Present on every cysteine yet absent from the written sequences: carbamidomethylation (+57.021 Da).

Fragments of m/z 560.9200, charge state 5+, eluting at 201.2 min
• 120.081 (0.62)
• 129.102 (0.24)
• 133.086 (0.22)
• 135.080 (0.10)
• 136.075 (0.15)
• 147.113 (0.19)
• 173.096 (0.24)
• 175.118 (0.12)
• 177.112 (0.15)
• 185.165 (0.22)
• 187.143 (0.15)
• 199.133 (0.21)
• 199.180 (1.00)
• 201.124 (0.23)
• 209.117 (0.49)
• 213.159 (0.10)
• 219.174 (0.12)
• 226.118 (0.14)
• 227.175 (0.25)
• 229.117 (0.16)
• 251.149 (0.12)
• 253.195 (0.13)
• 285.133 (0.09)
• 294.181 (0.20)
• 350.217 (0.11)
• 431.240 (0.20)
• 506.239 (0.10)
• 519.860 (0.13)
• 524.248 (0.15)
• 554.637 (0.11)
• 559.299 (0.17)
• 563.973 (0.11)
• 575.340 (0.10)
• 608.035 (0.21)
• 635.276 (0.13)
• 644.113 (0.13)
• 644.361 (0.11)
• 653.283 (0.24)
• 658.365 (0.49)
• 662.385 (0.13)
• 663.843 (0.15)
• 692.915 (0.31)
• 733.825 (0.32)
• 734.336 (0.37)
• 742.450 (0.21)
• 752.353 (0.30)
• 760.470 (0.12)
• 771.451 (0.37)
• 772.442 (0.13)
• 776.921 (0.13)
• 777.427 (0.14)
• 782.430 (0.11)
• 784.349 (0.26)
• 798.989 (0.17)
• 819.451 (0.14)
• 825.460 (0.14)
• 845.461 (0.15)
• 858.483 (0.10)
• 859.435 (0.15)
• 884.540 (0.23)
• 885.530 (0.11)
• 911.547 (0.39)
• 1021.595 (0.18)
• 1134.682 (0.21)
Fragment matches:
a2	199.180
immonium F	120.081
y5	658.365
y15(2+)	911.547
y6	771.451
y11(2+)	692.915
b2	227.175
y1-H2O	129.102
internal TV	201.124
y7	884.540
internal IV-CO	185.165
y15(3+)	608.035
y12(2+)	742.450
y9	1134.682
y2	294.181
y3	431.240
y1	147.113
y8	1021.595
y4	559.299
y13(2+)	798.989
internal VE	229.117
internal PQ	226.118
b14(2+) 13C	777.427
y21(3+)	825.460
b14(2+)	776.921
internal HI	251.149
internal LVH	350.217
internal IV	213.159
y22(3+)	858.483
internal HF	285.133
Likeliest peptide: IIVEEGHTVPQLVHILHLIVQHFK selected as M+1, probability 85%; else IIVEEGHTVPQ[Deamidated]LVHILHLIVQHFK, probability 5%
Deamidation and a 13C precursor both add about 1 Da.
Mods: none
Formula: C132H211N35O32
Matched intensity: 56%
Cleavages seen: 16 of 23
Protein: Transformation/transcription domain-associated protein (TRRAP, Q9Y4A5)
Residues: 1949-1972
Species: Homo sapiens
Measured neutral mass: 2799.564 Da (M+1 peak)
Order not fixed by the main ion series: E4-V9, P10-Q11

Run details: The analysed material came from Homo sapiens. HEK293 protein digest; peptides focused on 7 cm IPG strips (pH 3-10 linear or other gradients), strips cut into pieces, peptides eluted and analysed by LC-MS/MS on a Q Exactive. Sample conditions: run type: fraction series; strain: HEK293; material: cells; dose: 250 µg peptide; fraction: 06. Protease for the digest: trypsin. Fragmentation mode: HCD.